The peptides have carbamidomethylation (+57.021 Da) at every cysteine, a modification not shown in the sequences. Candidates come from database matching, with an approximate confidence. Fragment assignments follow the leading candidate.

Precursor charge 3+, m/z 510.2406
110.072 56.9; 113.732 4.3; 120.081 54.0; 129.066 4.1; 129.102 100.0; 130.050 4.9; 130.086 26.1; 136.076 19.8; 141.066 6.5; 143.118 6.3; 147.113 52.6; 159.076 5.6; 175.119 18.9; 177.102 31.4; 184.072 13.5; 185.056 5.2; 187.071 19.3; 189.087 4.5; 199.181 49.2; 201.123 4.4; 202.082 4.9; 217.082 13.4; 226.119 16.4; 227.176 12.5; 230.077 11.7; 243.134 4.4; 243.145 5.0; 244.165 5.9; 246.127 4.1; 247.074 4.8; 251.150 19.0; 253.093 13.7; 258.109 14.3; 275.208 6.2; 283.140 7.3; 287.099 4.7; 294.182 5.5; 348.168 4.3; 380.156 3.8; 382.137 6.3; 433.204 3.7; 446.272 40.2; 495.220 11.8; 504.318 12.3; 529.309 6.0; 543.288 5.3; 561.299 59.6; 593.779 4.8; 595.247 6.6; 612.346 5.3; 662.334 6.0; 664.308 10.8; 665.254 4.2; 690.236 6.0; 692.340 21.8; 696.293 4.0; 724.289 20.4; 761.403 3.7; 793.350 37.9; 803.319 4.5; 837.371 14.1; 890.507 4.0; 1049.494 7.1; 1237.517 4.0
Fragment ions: 147.11 y1, 275.21 y2, 446.27 y4, 561.30 y5, 692.34 y6, 1049.49 y9, 593.78 y10++, 230.08 b2, 595.25 b5, 724.29 b6, 837.37 b7, 129.10 y1-H2O, 130.09 y1-NH3, 543.29 y5-H2O, 202.08 a2, 696.29 a6, 287.10 DGN internal, 382.14 HDE internal, 495.22 LHDE internal, 110.07 imm(H)
Match: NDLHDELMDGNKK (99%)
PTMs: none
Calculated monoisotopic mass: 1527.6988 Da
Intensity explained: 48%
Bond coverage: 10 of 12
Precursor neutral mass: 1527.700 Da

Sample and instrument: Protein digestion was performed with trypsin. Analysis was carried out on Q Exactive.